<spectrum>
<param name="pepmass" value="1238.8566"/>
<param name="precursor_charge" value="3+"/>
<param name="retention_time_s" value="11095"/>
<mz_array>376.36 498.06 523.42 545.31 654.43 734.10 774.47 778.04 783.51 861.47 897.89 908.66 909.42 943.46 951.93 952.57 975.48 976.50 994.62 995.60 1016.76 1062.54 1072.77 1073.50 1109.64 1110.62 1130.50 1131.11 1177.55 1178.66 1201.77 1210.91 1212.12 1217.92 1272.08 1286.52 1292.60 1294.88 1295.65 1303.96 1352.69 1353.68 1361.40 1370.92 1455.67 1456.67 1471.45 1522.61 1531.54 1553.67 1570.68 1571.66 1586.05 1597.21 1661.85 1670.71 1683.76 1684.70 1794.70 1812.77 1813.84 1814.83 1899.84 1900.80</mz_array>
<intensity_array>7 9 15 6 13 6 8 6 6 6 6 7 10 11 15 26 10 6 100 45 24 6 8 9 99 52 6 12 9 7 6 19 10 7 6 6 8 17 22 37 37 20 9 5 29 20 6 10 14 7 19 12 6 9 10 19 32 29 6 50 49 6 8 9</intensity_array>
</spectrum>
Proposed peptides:
1. [TMT6plex]-WEGGDSNSDDYDLESDM[Oxidation]SNGWDPNEMFK[TMT6plex] - 0.99
Modifications: a TMT 6/10/11-plex tag on the N-terminus, oxidation on M17 and a TMT 6/10/11-plex tag on K28
Precursor error: +0.7 ppm
Intensity explained: 82%
Cleavages seen: 21 of 27
Organism: Homo sapiens
Measured neutral mass: 3713.548 Da
Peak labels: 376.36 y1; 498.06 y6^2; 523.42 y2; 545.31 b2; 654.43 y3; 734.10 y10^2; 774.47 b5; 783.51 y4; 861.47 b6; 897.89 b14-H2O^2; 908.66 y13^2; 951.93 y14^2; 975.48 b7; 994.62 y6; 995.60 y6 iso1; 1016.76 y15^2; 1062.54 b8; 1109.64 y7; 1110.62 y7 iso1; 1130.50 y17^2; 1177.55 b9; 1178.66 b9 iso1; 1201.77 b20-H2O^2; 1210.91 b20^2; 1292.60 b10; 1295.65 y8; 1303.96 b21^2; 1352.69 y9; 1353.68 y9 iso1; 1361.40 b22^2; 1370.92 y21^2; 1455.67 b11; 1456.67 b11 iso1; 1471.45 y23^2; 1531.54 b25^2; 1570.68 b12; 1571.66 b12 iso1; 1683.76 b13; 1684.70 b13 iso1; 1794.70 b14-H2O; 1812.77 b14; 1813.84 b14 iso1; 1899.84 b15; 1900.80 b15 iso1

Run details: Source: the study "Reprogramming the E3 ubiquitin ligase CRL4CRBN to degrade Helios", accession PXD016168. Material from Homo sapiens was analysed. Conditions of this sample: run type: fraction series; strain: Jurkat; material: cells; health: T-cell acute lymphoblastic leukemia cell line; time: 4 hours; tmt channels: vehicle (DMSO) x3, ALV1 1 µM, ALV2 1 µM; fraction: 22. Protein digestion was performed with trypsin. Mass spectrometer: Orbitrap Fusion Lumos. Fragmentation method: CID. Fragments were measured at unit resolution, so match them within 0.5 m/z.